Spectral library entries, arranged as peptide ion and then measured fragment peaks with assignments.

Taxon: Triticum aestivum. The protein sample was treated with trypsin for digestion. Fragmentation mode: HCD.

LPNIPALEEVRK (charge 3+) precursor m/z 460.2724
1. Mz 110.072 Int 12
2. Mz 115.087 Int 6
3. Mz 116.071 Int 3
4. Mz 120.081 Int 34
5. Mz 129.103 Int 19 = y1-H2O
6. Mz 130.087 Int 11 = y1-NH3
7. Mz 136.076 Int 29
8. Mz 141.103 Int 16 = PA-CO internal
9. Mz 143.119 Int 4
10. Mz 146.061 Int 4
11. Mz 147.077 Int 3
12. Mz 147.113 Int 14 = y1
13. Mz 155.118 Int 4
14. Mz 157.134 Int 6
15. Mz 158.094 Int 5
16. Mz 159.092 Int 4
17. Mz 167.082 Int 6
18. Mz 169.098 Int 19 = PA internal
19. Mz 173.129 Int 3
20. Mz 175.119 Int 21
21. Mz 183.114 Int 5
22. Mz 183.149 Int 14 = a2
23. Mz 184.108 Int 8 = PN-CO internal
24. Mz 185.166 Int 3
25. Mz 197.129 Int 3
26. Mz 199.181 Int 4
27. Mz 200.140 Int 33 = NI-CO internal
28. Mz 201.124 Int 5
29. Mz 211.145 Int 9 = b2
30. Mz 212.104 Int 100 = PN internal
31. Mz 215.141 Int 3
32. Mz 217.134 Int 4
33. Mz 228.135 Int 7 = NI internal
34. Mz 232.141 Int 9
35. Mz 233.092 Int 5
36. Mz 235.108 Int 6
37. Mz 242.151 Int 3
38. Mz 249.161 Int 3
39. Mz 250.120 Int 28
40. Mz 257.162 Int 7 = y4-H2O^2
41. Mz 266.168 Int 3 = y4^2
42. Mz 274.188 Int 9
43. Mz 278.115 Int 6
44. Mz 280.167 Int 5
45. Mz 282.182 Int 7 = IPA internal
46. Mz 288.205 Int 5
47. Mz 297.193 Int 8 = a3
48. Mz 303.215 Int 6 = y2
49. Mz 321.683 Int 11 = y5-H2O^2
50. Mz 325.188 Int 45 = b3
51. Mz 330.690 Int 3 = y5^2
52. Mz 387.224 Int 9
53. Mz 391.200 Int 4
54. Mz 401.289 Int 3
55. Mz 402.283 Int 22 = y3
56. Mz 403.231 Int 8
57. Mz 407.228 Int 5
58. Mz 410.278 Int 9 = a4
59. Mz 416.263 Int 7
60. Mz 422.243 Int 5 = PNIP internal
61. Mz 422.578 Int 12 = y11^3
62. Mz 422.750 Int 4 = y7^2
63. Mz 438.276 Int 14 = b4
64. Mz 452.743 Int 4
65. Mz 462.269 Int 3 = y8-H2O^2
66. Mz 465.283 Int 6
67. Mz 471.275 Int 52 = y8^2
68. Mz 476.254 Int 4
69. Mz 493.278 Int 20 = PNIPA internal
70. Mz 513.315 Int 4 = y4-H2O
71. Mz 514.266 Int 4 = EEVR internal
72. Mz 527.816 Int 6 = y9^2
73. Mz 529.348 Int 25
74. Mz 531.326 Int 33 = y4
75. Mz 532.274 Int 9
76. Mz 558.339 Int 4
77. Mz 563.285 Int 6
78. Mz 578.368 Int 7 = a6
79. Mz 589.334 Int 3 = b6-NH3
80. Mz 601.404 Int 4
81. Mz 606.363 Int 19 = b6
82. Mz 642.328 Int 3
83. Mz 642.453 Int 23
84. Mz 643.340 Int 3 = y5-NH3
85. Mz 643.439 Int 5
86. Mz 645.359 Int 5
87. Mz 660.368 Int 57 = y5
88. Mz 676.368 Int 5
89. Mz 685.338 Int 4
90. Mz 716.398 Int 3
91. Mz 735.413 Int 4
92. Mz 773.452 Int 27 = y6
93. Mz 795.431 Int 4
94. Mz 813.450 Int 13
95. Mz 815.480 Int 7
96. Mz 844.489 Int 20 = y7
97. Mz 924.521 Int 6 = y8-NH3
98. Mz 941.544 Int 87 = y8
99. Mz 1054.625 Int 4 = y9
100. Mz 1168.668 Int 3 = y10
Chance of being right: 0.99